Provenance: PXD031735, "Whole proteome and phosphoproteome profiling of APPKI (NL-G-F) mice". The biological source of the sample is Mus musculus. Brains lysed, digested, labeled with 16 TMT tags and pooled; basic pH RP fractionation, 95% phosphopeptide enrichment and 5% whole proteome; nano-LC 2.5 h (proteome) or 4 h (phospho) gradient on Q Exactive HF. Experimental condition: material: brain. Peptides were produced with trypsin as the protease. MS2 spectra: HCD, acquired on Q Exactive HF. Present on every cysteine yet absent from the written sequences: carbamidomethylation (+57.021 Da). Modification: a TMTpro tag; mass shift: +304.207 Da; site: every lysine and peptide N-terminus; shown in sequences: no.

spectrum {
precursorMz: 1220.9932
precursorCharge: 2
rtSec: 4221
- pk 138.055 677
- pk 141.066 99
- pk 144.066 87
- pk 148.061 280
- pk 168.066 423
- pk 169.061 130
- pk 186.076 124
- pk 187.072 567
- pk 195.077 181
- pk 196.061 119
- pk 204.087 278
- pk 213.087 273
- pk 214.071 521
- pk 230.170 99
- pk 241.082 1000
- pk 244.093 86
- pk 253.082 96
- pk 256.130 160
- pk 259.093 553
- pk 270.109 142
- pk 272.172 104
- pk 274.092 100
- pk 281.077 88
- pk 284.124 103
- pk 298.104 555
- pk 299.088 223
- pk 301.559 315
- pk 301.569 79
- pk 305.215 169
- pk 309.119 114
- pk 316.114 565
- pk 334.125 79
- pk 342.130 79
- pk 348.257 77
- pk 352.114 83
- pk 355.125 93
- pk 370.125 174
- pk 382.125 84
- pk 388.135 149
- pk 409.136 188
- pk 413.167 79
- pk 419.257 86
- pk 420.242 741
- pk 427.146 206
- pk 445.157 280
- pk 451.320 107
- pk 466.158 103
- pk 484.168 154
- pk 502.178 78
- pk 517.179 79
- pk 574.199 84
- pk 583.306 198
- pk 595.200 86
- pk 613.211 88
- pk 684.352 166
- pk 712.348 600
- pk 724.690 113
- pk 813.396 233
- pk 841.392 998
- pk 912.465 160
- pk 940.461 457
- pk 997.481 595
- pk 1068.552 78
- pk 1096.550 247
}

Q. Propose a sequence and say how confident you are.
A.
* DYEEVGVDS(+79.97)VEGEGEEEGE	almost certain, 99%

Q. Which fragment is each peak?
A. 148.061 [y1] | 334.125 [y3] | 420.242 [b1] | 583.306 [b2] | 712.348 [b3] | 841.392 [b4] | 940.461 [b5] | 997.481 [b6] | 1096.550 [b7] | 187.072 [y2-H2O] | 316.114 [y3-H2O] | 445.157 [y4-H2O] | 574.199 [y5-H2O] | 684.352 [a3] | 813.396 [a4] | 912.465 [a5] | 1068.552 [a7] | 244.093 [int(GEG)] | 370.125 [int(EEE-H2O)] | 388.135 [int(EEE)] | 305.215 [tag ion]